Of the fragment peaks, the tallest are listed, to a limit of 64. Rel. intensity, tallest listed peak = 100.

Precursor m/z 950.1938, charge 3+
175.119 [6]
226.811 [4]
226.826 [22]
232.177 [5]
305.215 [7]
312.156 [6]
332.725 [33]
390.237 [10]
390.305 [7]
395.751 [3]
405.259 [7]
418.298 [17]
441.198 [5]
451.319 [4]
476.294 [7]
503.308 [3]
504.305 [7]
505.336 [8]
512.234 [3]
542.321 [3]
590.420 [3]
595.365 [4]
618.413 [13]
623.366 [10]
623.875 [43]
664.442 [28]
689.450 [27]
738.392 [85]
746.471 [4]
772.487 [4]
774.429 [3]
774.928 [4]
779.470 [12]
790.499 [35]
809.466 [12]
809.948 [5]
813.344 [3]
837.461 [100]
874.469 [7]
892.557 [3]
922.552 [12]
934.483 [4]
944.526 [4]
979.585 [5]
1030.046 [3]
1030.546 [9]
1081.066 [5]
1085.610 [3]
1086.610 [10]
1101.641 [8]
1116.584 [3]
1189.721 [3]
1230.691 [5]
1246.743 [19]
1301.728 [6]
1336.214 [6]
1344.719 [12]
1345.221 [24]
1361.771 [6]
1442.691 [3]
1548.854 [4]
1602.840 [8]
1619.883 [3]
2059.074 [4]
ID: (tmtpro)-LSLATPVDEAWDGPLSLN(deam)GK(tmtpro)R
Confidence: confident
Modifications: a TMTpro tag on the N-terminus, deamidation on N18 and a TMTpro tag on K20; Elemental formula: C115[13C]14H208N28[15N]4O39; Calculated monoisotopic mass: 2847.5628 Da; Precursor mass error: -1.1 ppm; Explained intensity: 48%; Backbone bonds with an ion: 15 of 20; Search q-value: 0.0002; Order taken from the database: S2-L3, P6-D8, P14-L15, G19-K20
Identified fragments: 175.119: y1 | 305.215: cleaved tag | 312.156: int. PVD | 332.725: y3++ | 390.237: y4++ | 390.305: a1 | 418.298: b1 | 441.198: int. PVDE | 512.234: int. PVDEA | 590.420: a3 | 595.365: y8++ | 618.413: b3 | 623.875: y9++ | 664.442: y3 | 689.450: b4 | 772.487: b5-H2O | 774.429: y11++ | 774.928: y11++ M+1 | 779.470: y4 | 790.499: b5 | 809.948: y12++ | 874.469: y13++ | 892.557: y5 | 944.526: parent-NH3+++ | 979.585: y6 | 1030.046: y16++ | 1101.641: b8 | 1189.721: y8 | 1230.691: b9 | 1246.743: y9 | 1301.728: b10 | 1361.771: y10 | 1602.840: b12 | 2059.074: y16

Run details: Proteolysis: trypsin. Run on Orbitrap Fusion Lumos.